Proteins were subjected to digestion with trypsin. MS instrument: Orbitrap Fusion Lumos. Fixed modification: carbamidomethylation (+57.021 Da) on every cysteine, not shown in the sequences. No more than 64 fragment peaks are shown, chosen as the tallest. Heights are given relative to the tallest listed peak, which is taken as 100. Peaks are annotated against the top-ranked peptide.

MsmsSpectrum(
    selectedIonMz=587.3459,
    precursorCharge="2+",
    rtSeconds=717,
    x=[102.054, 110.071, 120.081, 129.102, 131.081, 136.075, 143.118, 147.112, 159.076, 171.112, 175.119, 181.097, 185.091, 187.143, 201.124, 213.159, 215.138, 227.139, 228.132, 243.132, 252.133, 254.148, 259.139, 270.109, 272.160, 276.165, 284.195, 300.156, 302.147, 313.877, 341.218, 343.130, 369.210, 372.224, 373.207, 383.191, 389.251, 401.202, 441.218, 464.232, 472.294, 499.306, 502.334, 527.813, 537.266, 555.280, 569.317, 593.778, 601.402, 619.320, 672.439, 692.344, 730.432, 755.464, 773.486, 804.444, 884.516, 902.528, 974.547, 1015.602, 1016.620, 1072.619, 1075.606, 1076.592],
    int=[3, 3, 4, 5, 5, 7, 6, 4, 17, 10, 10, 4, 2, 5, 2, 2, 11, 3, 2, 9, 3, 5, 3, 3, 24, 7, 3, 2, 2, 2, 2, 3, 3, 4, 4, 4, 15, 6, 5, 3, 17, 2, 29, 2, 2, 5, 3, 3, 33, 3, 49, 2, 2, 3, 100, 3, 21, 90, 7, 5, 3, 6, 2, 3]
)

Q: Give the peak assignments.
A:
175.119  y(1) +R
276.165  y(2) +T
389.251  y(3) +L
502.334  y(4) +L
601.402  y(5) +V
672.439  y(6) +A
773.486  y(7) +T
902.528  y(8) +E
159.076  b(2) +TG
272.160  b(3) +L
401.202  b(4) +E
259.139  y(2)-NH3
372.224  y(3)-NH3
884.516  y(8)-H2O
499.306  y(9)-H2O++
527.813  y(10)-H2O++
254.148  b(3)-H2O
383.191  b(4)-H2O
555.280  b(6)-H2O
131.081  a(2)
373.207  a(4)
143.118  int GL-CO
171.112  int GL
187.143  int LT-CO
213.159  int VL
215.138  int LT
243.132  int LE
284.195  int AVL
300.156  int GLE
102.054  E immonium

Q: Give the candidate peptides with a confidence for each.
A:
- TGLETAVLLTR | firm, 99%

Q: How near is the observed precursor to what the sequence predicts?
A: The error is +0.6 ppm, given a calculated m/z of 587.3455.

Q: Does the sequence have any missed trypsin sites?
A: None were missed.

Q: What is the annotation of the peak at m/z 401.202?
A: m/z 401.202 = b(4); the first 4 residues (TGLE), charge 1+.

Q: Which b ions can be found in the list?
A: b2, b3 and b4.